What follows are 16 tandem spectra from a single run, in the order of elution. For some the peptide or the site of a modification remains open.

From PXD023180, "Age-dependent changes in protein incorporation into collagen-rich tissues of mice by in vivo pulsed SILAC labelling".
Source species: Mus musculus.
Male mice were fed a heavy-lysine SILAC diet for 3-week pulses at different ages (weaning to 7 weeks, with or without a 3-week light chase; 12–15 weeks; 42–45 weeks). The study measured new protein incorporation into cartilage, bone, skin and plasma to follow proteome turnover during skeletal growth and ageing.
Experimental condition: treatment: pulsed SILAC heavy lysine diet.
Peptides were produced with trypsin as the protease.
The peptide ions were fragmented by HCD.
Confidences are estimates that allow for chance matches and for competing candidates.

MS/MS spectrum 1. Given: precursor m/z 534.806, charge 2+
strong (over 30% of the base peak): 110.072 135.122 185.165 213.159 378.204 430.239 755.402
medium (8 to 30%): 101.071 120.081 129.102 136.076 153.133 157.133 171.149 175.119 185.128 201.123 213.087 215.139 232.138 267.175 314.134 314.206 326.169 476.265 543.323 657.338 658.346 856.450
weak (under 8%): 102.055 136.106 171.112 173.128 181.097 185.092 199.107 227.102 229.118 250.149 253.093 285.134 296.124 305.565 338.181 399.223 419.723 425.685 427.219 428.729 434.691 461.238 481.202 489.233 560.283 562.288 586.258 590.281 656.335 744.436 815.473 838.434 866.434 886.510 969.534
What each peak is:
  153.133 y1
  267.175 y2
  430.239 y3
  543.323 y4
  658.346 y5
  755.402 y6
  378.204 y6²⁺
  856.450 y7
  428.729 y7²⁺
  969.534 y8
  213.159 b2
  314.206 b3
  135.122 y1-H2O
  136.106 y1-NH3
  250.149 y2-NH3
  838.434 y7-H2O
  419.723 y7-H2O²⁺
  476.265 y8-H2O²⁺
  185.165 a2
  171.112 internal TP-CO
  181.097 internal TP-H2O
  185.092 internal PD-CO
  199.107 internal TP
  201.123 internal DL-CO
  213.087 internal PD
  215.139 internal LT
  229.118 internal DL
  296.124 internal TPD-H2O
  314.134 internal TPD
  326.169 internal PDL
  427.219 internal LTPD
  489.233 internal PDLY
  136.076 imm. Y
Likeliest peptide: VLTPDLYNK[Label:13C(6)] - 99%
Molecular formula: C43[13C]6H79N11O15
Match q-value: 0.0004

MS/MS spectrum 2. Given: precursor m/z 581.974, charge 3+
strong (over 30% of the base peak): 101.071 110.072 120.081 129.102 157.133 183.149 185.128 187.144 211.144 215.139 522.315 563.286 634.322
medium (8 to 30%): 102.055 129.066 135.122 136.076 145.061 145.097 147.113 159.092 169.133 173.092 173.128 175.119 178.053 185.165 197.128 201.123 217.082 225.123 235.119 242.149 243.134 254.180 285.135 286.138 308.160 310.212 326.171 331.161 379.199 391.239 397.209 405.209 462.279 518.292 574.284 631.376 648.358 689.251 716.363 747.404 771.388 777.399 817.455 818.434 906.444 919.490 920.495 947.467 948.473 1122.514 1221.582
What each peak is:
  254.180 y2
  391.239 y3
  462.279 y4
  648.358 y5
  777.399 y6
  906.444 y7
  1122.514 y9
  1221.582 y10
  716.363 y12²⁺
  185.128 b2
  135.122 y1-H2O
  771.388 y13-H2O²⁺
  157.133 a2
  310.212 internal PIV
  101.071 imm. Q
  102.055 imm. E
  110.072 imm. H
  159.092 imm. W
Likeliest peptide: ALQPIVSEEEWAHTK[Label:13C(6)] - 99%
Molecular formula: C72[13C]6H120N20O25
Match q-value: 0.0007

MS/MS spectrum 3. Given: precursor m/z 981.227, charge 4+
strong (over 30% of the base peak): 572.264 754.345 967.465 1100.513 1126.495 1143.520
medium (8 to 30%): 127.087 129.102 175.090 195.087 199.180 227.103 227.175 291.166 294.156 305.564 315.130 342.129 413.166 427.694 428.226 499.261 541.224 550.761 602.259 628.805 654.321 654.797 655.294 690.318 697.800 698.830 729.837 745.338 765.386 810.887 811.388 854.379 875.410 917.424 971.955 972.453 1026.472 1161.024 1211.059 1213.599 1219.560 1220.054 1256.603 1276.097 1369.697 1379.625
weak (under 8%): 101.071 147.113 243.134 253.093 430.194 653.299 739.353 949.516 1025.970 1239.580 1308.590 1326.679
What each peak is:
  147.113 y1
  291.166 y3
  428.226 y4
  499.261 y5
  739.353 b7
  854.379 b8
  427.694 b8²⁺
  967.465 b9
  1308.590 b12
  654.797 b12²⁺
  1379.625 b13
  690.318 b13²⁺
  754.345 b14²⁺
  810.887 b15²⁺
  875.410 b16²⁺
  1025.970 b19²⁺
  1219.560 b23²⁺
  1276.097 b24²⁺
  129.102 y1-H2O
  745.338 b14-H2O²⁺
  917.424 b17-NH3²⁺
  1161.024 b22-H2O²⁺
  175.090 a2
  294.156 internal GVH
  315.130 internal DAQ
  342.129 internal PED
  413.166 internal PEDA
  541.224 internal PEDAQ
  101.071 imm. Q
  655.294 b12²⁺ isotope
  811.388 b15²⁺ isotope
  1026.472 b19²⁺ isotope
  1220.054 b23²⁺ isotope
Likeliest peptide: AMKDGVHDIPEDAQLETAENSSVIIIPEC[Carbamidomethyl]TRAHSGK at M+3 - 50%; alternatively AMKDGVHDIPEDAQLETAEN[Deamidated]SSVIIIPEC[Carbamidomethyl]TRAHSGK at M+2 - 35%

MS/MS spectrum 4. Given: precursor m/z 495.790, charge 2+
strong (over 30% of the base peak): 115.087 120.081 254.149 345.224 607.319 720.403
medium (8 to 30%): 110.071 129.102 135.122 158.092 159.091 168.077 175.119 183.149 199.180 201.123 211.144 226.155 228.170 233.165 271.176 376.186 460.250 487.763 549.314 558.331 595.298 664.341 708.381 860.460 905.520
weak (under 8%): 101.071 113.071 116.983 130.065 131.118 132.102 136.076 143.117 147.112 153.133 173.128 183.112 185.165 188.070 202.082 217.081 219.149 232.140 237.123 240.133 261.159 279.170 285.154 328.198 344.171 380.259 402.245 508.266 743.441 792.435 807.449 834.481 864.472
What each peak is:
  175.119 y1
  232.140 y2
  345.224 y3
  460.250 y4
  607.319 y5
  720.403 y6
  271.176 b2
  158.092 y1-NH3
  328.198 y3-NH3
  860.460 y7-NH3
  254.149 b2-NH3
  233.165 internal IF-CO
  261.159 internal IF
  376.186 internal IFD
  120.081 imm. F
Likeliest peptide: IR[Deamidated]IFDLGR - 90%
Molecular formula: C45H75N13O12
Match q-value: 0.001

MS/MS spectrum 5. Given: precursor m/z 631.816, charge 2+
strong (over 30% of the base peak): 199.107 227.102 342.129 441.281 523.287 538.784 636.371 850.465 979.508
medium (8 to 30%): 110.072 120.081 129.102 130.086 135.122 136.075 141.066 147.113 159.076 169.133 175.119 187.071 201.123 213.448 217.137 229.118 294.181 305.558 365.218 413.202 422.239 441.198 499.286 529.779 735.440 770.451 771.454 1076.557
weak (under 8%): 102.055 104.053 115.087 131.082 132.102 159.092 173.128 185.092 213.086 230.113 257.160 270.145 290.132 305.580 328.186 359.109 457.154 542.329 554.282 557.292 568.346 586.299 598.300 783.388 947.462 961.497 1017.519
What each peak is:
  147.113 y1
  294.181 y2
  365.218 y3
  422.239 y4
  523.287 y5
  636.371 y6
  735.440 y7
  850.465 y8
  979.508 y9
  1076.557 y10
  538.784 y10²⁺
  187.071 b2
  129.102 y1-H2O
  130.086 y1-NH3
  961.497 y9-H2O
  529.779 y10-H2O²⁺
  159.076 a2
  185.092 internal DP-CO
  199.107 internal PE-CO
  213.086 internal DP
  227.102 internal PE
  230.113 internal TGA
  328.186 internal DVI
  342.129 internal DPE
  441.198 internal PEDV
  457.154 internal DPED
  554.282 internal PEDVI
  102.055 imm. E
  120.081 imm. F
Likeliest peptide: ADPEDVITGAFK - 99%
Molecular formula: C56H87N13O20
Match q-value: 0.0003

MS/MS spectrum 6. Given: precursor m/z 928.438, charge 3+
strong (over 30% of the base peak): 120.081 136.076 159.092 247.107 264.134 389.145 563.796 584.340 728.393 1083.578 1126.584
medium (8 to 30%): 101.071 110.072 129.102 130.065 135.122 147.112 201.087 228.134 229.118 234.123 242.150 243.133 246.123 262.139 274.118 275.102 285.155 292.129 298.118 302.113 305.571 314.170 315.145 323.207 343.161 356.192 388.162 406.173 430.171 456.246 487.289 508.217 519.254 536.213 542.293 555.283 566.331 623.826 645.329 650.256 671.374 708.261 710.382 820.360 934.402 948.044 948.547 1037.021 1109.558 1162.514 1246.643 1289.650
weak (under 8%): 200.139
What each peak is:
  147.112 y1
  262.139 y2
  487.289 y4
  584.340 y5
  671.374 y6
  728.393 y7
  1126.584 y11
  563.796 y11²⁺
  1289.650 y12
  645.329 y12²⁺
  292.129 b2
  406.173 b3
  129.102 y1-H2O
  566.331 y5-H2O
  710.382 y7-H2O
  1109.558 y11-NH3
  555.283 y11-NH3²⁺
  274.118 b2-H2O
  275.102 b2-NH3
  388.162 b3-H2O
  389.145 b3-NH3
  536.213 b4-NH3
  650.256 b5-H2O
  708.261 b6-NH3
  820.360 b7-H2O
  934.402 b8-H2O
  1162.514 b10-H2O
  101.071 a1
  264.134 a2
  200.139 internal LN-CO
  228.134 internal LN
  229.118 internal LD
  285.155 internal GLN
  302.113 internal DW
  315.145 internal WQ
  323.207 internal PPK
  343.161 internal NLD
  430.171 internal DWQ
  456.246 internal LNLD
  120.081 imm. F
  136.076 imm. Y
  159.092 imm. W
Likeliest peptide: QYNFDGLNLDWQYPGSR[Deamidated]GSPPKDK - 40%; alternatively another sequence or form - 60%

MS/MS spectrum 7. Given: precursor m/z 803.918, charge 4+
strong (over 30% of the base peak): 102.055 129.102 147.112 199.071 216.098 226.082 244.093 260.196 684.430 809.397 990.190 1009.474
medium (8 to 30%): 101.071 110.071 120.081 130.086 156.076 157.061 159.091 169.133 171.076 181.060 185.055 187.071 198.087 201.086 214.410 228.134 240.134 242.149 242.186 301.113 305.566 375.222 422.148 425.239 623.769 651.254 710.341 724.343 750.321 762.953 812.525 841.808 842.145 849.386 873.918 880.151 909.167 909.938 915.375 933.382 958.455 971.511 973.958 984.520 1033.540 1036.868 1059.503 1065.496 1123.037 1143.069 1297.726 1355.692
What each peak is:
  147.112 y1
  260.196 y2
  375.222 y3
  684.430 y6
  812.525 y7
  1297.726 y11
  762.953 y13²⁺
  841.808 y21³⁺
  880.151 y22³⁺
  909.167 y23³⁺
  990.190 y26³⁺
  244.093 b2
  301.113 b3
  129.102 y1-H2O
  130.086 y1-NH3
  242.186 y2-H2O
  226.082 b2-H2O
  216.098 a2
  187.071 internal EG
  242.149 internal LQ
  425.239 internal PVLD
  101.071 imm. Q
  102.055 imm. E
  159.091 imm. W
  842.145 y21³⁺ isotope
Likeliest peptide: NEGGESDWVRTEEVVVKEDLQKPVLDLK at M+1 - 90%
Molecular formula: C140H227N37O49
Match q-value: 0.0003

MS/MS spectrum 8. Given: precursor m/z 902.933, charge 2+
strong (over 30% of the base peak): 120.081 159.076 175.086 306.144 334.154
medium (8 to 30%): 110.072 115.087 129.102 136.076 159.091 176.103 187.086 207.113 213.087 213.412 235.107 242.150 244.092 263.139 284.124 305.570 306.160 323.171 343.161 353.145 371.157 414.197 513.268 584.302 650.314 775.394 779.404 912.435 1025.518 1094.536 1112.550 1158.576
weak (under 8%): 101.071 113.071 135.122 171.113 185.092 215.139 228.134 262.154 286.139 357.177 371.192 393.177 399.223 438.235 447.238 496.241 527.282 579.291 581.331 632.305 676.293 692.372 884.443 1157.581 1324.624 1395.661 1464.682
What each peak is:
  176.103 y1
  323.171 y2
  334.154 b2
  447.238 b3
  912.435 b7
  1025.518 b8
  513.268 b8²⁺
  1112.550 b9
  1324.624 b11
  1395.661 b12
  159.076 y1-NH3
  306.144 y2-NH3
  393.177 y3-NH3
  676.293 y6-NH3
  1094.536 b9-H2O
  1464.682 b13-H2O
  306.160 a2
  884.443 a7
  185.092 internal SP
  207.113 internal SF-CO
  213.087 internal PD
  235.107 internal SF
  242.150 internal LQ
  284.124 internal PDA
  371.157 internal SPDA
  101.071 imm. Q
  110.072 imm. H
  120.081 imm. F
  159.091 imm. W
Likeliest peptide: FWLQAEHLSPDASFR[Deamidated] - 90%
Molecular formula: C84H117N21O24
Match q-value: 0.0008

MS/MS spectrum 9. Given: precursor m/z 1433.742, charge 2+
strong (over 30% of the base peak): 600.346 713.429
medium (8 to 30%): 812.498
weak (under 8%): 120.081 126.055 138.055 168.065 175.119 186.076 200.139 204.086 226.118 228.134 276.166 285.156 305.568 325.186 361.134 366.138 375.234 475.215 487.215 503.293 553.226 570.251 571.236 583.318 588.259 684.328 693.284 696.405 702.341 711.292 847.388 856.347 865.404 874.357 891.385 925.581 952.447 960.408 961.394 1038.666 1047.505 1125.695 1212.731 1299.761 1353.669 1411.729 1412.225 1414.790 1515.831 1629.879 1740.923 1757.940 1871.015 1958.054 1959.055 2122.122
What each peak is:
  175.119 y1
  276.166 y2
  375.234 y3
  503.293 y4
  600.346 y5
  713.429 y6
  812.498 y7
  925.581 y8
  1038.666 y9
  1125.695 y10
  1212.731 y11
  1299.761 y12
  1414.790 y13
  1515.831 y14
  1629.879 y15
  1757.940 y16
  1871.015 y17
  1958.054 y18
  228.134 b2
  285.156 b3
  487.215 b5
  588.259 b6
  583.318 y5-NH3
  696.405 y6-NH3
  1740.923 y16-NH3
  570.251 b6-H2O
  571.236 b6-NH3
  200.139 a2
  226.118 internal PQ
  325.186 internal PQV
  361.134 internal GSDT
  1959.055 y18 isotope
Likeliest peptide: NLGSDTRYSIQNTDSSSLLVIPQVTR at M+2 - 99%
Molecular formula: C121H202N36O44
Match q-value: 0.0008

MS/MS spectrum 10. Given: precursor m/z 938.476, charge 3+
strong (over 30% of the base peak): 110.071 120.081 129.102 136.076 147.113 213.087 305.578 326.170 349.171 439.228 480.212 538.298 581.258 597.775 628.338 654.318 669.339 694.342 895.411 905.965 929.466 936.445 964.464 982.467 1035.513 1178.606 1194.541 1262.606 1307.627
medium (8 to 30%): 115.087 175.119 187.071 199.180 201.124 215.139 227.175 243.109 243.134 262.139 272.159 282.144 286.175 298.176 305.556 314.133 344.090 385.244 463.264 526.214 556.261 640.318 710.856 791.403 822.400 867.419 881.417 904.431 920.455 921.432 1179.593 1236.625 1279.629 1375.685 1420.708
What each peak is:
  147.113 y1
  262.139 y2
  349.171 y3
  480.212 y4
  581.258 y5
  694.342 y6
  822.400 y7
  1279.629 y11
  640.318 y11²⁺
  439.228 b4
  538.298 b5
  669.339 b6
  881.417 b8
  982.467 b9
  1194.541 b11
  597.775 b11²⁺
  1307.627 b12
  654.318 b12²⁺
  1420.708 b13
  710.856 b13²⁺
  129.102 y1-H2O
  1262.606 y11-NH3
  1375.685 y12-NH3
  1178.606 y21-H2O²⁺
  326.170 b6-H2O²⁺
  199.180 internal IL-CO
  201.124 internal SI
  213.087 internal PD
  215.139 internal IT
  227.175 internal IL
  314.133 internal PDT
  526.214 internal PDTPD
  110.071 imm. H
Likeliest peptide: TSIHVMPDTPDILLSRVN[Deamidated]QITMSDK at M+1 - 85%; alternatively another sequence or form - 15%
Molecular formula: C120H202N32O41S2

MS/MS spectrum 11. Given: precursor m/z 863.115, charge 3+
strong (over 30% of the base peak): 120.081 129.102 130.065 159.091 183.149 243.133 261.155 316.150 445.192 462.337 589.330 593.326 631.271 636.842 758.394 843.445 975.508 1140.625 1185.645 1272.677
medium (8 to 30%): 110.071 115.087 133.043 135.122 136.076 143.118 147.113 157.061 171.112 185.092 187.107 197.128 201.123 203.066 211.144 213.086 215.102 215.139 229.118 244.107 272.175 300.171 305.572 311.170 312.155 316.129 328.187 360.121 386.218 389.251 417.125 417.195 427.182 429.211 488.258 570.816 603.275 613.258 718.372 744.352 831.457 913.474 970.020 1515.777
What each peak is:
  147.113 y1
  261.155 y2
  389.251 y3
  589.330 y5
  718.372 y6
  831.457 y7
  975.508 y9
  488.258 y9²⁺
  1185.645 y11
  593.326 y11²⁺
  1272.677 y12
  636.842 y12²⁺
  1515.777 y14
  758.394 y14²⁺
  843.445 y16²⁺
  203.066 b2
  316.150 b3
  445.192 b4
  631.271 b5
  744.352 b6
  129.102 y1-H2O
  427.182 b4-H2O
  613.258 b5-H2O
  417.195 a4
  603.275 a5
  143.118 internal GI-CO
  171.112 internal GI
  183.149 internal PL-CO
  185.092 internal SP
  201.123 internal SL
  211.144 internal PL
  215.139 internal LE-CO
  229.118 internal DL
  243.133 internal LE
  244.107 internal GW
  272.175 internal WL-CO
  300.171 internal WL
  316.129 internal EW
  429.211 internal LEW
  159.091 imm. W
Likeliest peptide: SDLEWLRGIGWSPLGSLEAEKNK at M+2 - 90%
Molecular formula: C116H181N31O36
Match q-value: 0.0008

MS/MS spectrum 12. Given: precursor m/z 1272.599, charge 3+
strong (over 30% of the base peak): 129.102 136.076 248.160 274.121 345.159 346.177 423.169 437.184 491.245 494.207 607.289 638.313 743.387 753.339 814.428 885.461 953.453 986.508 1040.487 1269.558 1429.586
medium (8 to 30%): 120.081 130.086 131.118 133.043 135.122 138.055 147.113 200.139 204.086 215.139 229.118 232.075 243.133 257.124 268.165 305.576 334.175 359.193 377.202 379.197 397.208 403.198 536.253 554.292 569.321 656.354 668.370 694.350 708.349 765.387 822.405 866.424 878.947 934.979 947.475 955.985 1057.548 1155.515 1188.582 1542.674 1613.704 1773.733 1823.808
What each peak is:
  147.113 y1
  248.160 y2
  377.202 y3
  491.245 y4
  638.313 y5
  753.339 y6
  866.424 y7
  953.453 y8
  1040.487 y9
  1155.515 y10
  1269.558 y11
  1429.586 y12
  1542.674 y13
  1613.704 y14
  1773.733 y15
  708.349 b13²⁺
  822.405 b15²⁺
  878.947 b16²⁺
  129.102 y1-H2O
  130.086 y1-NH3
  359.193 y3-H2O
  694.350 b6-NH3
  765.387 b7-NH3
  955.985 b18-H2O²⁺
  215.139 internal TI
  229.118 internal VE
  232.075 internal C[Carbamidomethyl]A
  243.133 internal EL
  257.124 internal AGQ
  274.121 internal IC[Carbamidomethyl]
  345.159 internal IC[Carbamidomethyl]A
  120.081 imm. F
  133.043 imm. C(cam)
  136.076 imm. Y
Likeliest peptide: N[Deamidated]DKPVRAGQYDGLVELATIC[Carbamidomethyl]ALC[Carbamidomethyl]NDSSLDFNETK at M+1 - 80%; alternatively NDKPVRAGQ[Deamidated]YDGLVELATIC[Carbamidomethyl]ALC[Carbamidomethyl]NDSSLDFNETK at M+1 - 10%

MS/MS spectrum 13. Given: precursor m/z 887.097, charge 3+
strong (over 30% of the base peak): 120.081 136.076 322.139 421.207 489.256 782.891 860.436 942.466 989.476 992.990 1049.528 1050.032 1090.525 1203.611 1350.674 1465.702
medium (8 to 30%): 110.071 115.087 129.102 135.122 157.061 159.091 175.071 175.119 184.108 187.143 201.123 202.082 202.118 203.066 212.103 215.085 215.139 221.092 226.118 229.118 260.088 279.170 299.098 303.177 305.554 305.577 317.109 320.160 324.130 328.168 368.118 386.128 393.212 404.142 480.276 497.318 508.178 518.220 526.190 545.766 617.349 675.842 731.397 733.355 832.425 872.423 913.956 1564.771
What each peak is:
  175.119 y1
  303.177 y2
  489.256 y3
  617.349 y4
  731.397 y5
  860.436 y6
  989.476 y7
  1090.525 y8
  545.766 y8²⁺
  1203.611 y9
  1350.674 y10
  675.842 y10²⁺
  1465.702 y11
  733.355 y11²⁺
  1564.771 y12
  782.891 y12²⁺
  832.425 y13²⁺
  913.956 y14²⁺
  942.466 y15²⁺
  992.990 y16²⁺
  1049.528 y17²⁺
  203.066 b2
  260.088 b3
  317.109 b4
  404.142 b5
  299.098 b4-H2O
  386.128 b5-H2O
  175.071 a2
  187.143 internal IT-CO
  202.082 internal GGS
  215.139 internal IT
  221.092 internal GY
  320.160 internal GYV
  322.139 internal TGY
  421.207 internal TGYV
  120.081 imm. F
  136.076 imm. Y
  159.091 imm. W
  1050.032 y17²⁺ isotope
Likeliest peptide: SDGGSRITGYVVDFLTEENKWQR at M+2 - 90%
Molecular formula: C116H177N33O39
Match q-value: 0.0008

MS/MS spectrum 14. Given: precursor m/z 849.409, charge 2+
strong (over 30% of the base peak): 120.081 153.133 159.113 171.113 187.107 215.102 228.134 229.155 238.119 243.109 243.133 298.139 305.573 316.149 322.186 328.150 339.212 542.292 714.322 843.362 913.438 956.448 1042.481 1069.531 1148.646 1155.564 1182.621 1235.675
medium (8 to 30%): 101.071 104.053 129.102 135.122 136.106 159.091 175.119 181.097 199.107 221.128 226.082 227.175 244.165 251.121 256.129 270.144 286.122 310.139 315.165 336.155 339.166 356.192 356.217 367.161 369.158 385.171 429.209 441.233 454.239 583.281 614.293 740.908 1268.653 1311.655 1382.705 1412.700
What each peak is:
  153.133 y1
  339.212 y2
  454.239 y3
  583.281 y4
  714.322 y5
  843.362 y6
  956.448 y7
  1069.531 y8
  1182.621 y9
  1311.655 y10
  1412.700 y11
  286.122 b3
  135.122 y1-H2O
  136.106 y1-NH3
  322.186 y2-NH3
  369.158 b4-H2O
  238.119 internal GPT-H2O
  256.129 internal GPT
  310.139 internal PTE-H2O
  328.150 internal PTE
  356.217 internal ELL
  385.171 internal GPTE
  441.233 internal PTEL
  104.053 imm. M
  159.091 imm. W
Likeliest peptide: MGPTELLIEMEDWK[Label:13C(6)] - 90%
Molecular formula: C69[13C]6H118N16O24S2
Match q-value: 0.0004

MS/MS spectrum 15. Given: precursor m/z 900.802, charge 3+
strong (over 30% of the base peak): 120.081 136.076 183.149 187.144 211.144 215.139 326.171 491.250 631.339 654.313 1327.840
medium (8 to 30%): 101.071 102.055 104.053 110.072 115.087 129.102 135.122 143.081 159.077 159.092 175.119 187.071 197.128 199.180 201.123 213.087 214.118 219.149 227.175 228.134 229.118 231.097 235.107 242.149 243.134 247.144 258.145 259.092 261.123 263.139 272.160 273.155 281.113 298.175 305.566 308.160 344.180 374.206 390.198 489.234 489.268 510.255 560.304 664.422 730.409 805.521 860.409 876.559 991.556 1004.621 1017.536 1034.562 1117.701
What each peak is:
  390.198 y3
  489.268 y4
  560.304 y5
  631.339 y6
  730.409 y7
  215.139 b2
  344.180 b3
  1017.536 b10
  129.102 y1-H2O
  258.145 y2-H2O
  197.128 b2-H2O
  326.171 b3-H2O
  187.144 a2
  242.149 internal VAA
  272.160 internal GLT
  102.055 imm. E
  120.081 imm. F
  136.076 imm. Y
Likeliest peptide: TLETTISGLTAGEEYVFRVAAVNEK at M+2 - 90%
Molecular formula: C119H192N30O41
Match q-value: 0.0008

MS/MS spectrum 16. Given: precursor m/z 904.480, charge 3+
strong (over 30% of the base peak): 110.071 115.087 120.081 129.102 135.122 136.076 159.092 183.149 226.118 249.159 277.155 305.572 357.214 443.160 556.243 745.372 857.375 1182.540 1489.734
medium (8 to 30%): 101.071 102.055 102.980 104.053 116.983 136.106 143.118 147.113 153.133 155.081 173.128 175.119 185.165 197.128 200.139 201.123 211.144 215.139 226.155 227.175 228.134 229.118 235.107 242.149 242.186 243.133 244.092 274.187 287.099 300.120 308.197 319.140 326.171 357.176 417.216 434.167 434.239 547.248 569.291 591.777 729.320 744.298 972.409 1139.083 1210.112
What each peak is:
  175.119 y1
  744.298 y5
  857.375 y6
  972.409 y7
  1182.540 y9
  591.777 y9²⁺
  1489.734 y12
  745.372 y12²⁺
  1139.083 y19²⁺
  277.155 b2
  249.159 a2
  287.099 internal DGN
  308.197 internal PPI
  319.140 internal GNF
  326.171 internal PLD
  434.167 internal DGNF
  104.053 imm. M
  120.081 imm. F
  136.076 imm. Y
Likeliest peptide: YLRLDGNFLKPPIPLDLMMC[Carbamidomethyl]FR at M+2 - 90%
Molecular formula: C125H197N31O30S3
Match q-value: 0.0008